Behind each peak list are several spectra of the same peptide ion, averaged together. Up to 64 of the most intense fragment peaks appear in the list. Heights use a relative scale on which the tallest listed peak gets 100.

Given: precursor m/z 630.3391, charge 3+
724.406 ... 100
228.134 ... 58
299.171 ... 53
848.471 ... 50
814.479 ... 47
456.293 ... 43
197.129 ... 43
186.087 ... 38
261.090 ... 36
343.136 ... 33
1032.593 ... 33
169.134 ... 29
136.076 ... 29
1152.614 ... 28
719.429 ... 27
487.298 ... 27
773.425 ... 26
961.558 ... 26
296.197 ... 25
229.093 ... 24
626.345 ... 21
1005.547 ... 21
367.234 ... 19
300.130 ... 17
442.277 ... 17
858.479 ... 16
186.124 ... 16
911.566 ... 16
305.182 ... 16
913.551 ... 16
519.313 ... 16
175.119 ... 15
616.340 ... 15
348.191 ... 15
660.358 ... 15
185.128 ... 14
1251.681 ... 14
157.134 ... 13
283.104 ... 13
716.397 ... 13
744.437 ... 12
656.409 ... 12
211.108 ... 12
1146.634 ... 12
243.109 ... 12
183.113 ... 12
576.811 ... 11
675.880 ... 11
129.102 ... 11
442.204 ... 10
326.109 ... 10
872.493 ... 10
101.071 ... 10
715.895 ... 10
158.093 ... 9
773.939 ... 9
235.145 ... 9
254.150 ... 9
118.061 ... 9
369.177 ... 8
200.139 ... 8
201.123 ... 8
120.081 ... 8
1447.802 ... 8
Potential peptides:
1. [Carbamyl]-GQNVPVVFFNKEPSRK - 99%
Elemental formula: C85H133N25O24 | Share of listed intensity explained: 34% | Bonds covered: 11 of 15 | Order not fixed by the main ion series: G1-Q2, P13-K16
Identified fragments: immonium Q at 101.071 | immonium F at 120.081 | y1-18 at 129.102 | b2 at 229.093 | y4-18(2+) at 235.145 | internal-VPV at 296.197 | b3-17 at 326.109 | b3 at 343.136 | b4 at 442.204 | y4 at 487.298 | y9(2+) at 576.811 | y5 at 616.340 | y10(2+) at 626.345 | y11(2+) at 675.880 | y12-17(2+) at 715.895 | y12-17(2+) isotope at 716.397 | y12(2+) at 724.406 | y6 at 744.437 | y13(2+) at 773.939 | y7 at 858.479 | y8 at 1005.547 | y9 at 1152.614 | y10 at 1251.681 | y12 at 1447.802

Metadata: Taxonomy: Escherichia coli. Fragment ions were generated by HCD.